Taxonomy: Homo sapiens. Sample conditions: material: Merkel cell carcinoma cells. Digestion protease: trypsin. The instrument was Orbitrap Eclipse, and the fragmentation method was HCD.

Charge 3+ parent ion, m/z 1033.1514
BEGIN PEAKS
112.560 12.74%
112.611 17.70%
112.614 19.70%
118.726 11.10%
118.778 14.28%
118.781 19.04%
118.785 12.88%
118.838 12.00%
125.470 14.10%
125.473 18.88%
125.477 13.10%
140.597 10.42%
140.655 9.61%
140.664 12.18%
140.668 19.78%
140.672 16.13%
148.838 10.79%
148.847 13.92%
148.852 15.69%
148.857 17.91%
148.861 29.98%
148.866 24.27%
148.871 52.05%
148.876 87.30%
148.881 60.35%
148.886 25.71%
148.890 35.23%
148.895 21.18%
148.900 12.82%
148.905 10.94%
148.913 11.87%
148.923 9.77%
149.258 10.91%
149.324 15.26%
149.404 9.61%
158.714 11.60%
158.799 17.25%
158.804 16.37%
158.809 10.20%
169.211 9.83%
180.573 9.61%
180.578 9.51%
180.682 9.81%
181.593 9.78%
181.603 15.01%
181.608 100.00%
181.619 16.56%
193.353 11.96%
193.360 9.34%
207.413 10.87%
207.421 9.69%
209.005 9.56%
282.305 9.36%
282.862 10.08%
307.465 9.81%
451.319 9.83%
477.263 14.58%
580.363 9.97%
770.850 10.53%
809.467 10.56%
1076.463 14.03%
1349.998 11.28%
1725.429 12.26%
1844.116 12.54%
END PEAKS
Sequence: (tmtpro)-GDLSRPEDADTSGPC(cam)C(cam)EHTQEK(tmtpro), probability 60%
Measured neutral mass: 3096.432 Da
Interpreted peaks:
BEGIN PEAKS
112.560 12.74% (?)
112.611 17.70% (?)
112.614 19.70% (?)
118.726 11.10% (?)
118.778 14.28% (?)
118.781 19.04% (?)
118.785 12.88% (?)
118.838 12.00% (?)
125.470 14.10% (?)
125.473 18.88% (?)
125.477 13.10% (?)
140.597 10.42% (?)
140.655 9.61% (?)
140.664 12.18% (?)
140.668 19.78% (?)
140.672 16.13% (?)
148.838 10.79% (?)
148.847 13.92% (?)
148.852 15.69% (?)
148.857 17.91% (?)
148.861 29.98% (?)
148.866 24.27% (?)
148.871 52.05% (?)
148.876 87.30% (?)
148.881 60.35% (?)
148.886 25.71% (?)
148.890 35.23% (?)
148.895 21.18% (?)
148.900 12.82% (?)
148.905 10.94% (?)
148.913 11.87% (?)
148.923 9.77% (?)
149.258 10.91% (?)
149.324 15.26% (?)
149.404 9.61% (?)
158.714 11.60% (?)
158.799 17.25% (?)
158.804 16.37% (?)
158.809 10.20% (?)
169.211 9.83% (?)
180.573 9.61% (?)
180.578 9.51% (?)
180.682 9.81% (?)
181.593 9.78% (?)
181.603 15.01% (?)
181.608 100.00% (?)
181.619 16.56% (?)
193.353 11.96% (?)
193.360 9.34% (?)
207.413 10.87% (?)
207.421 9.69% (?)
209.005 9.56% (?)
282.305 9.36% (?)
282.862 10.08% (?)
307.465 9.81% (?)
451.319 9.83% (y1)
477.263 14.58% (b2)
580.363 9.97% (y2)
770.850 10.53% (?)
809.467 10.56% (y4)
1076.463 14.03% (b17 2+)
1349.998 11.28% (?)
1725.429 12.26% (?)
1844.116 12.54% (?)
END PEAKS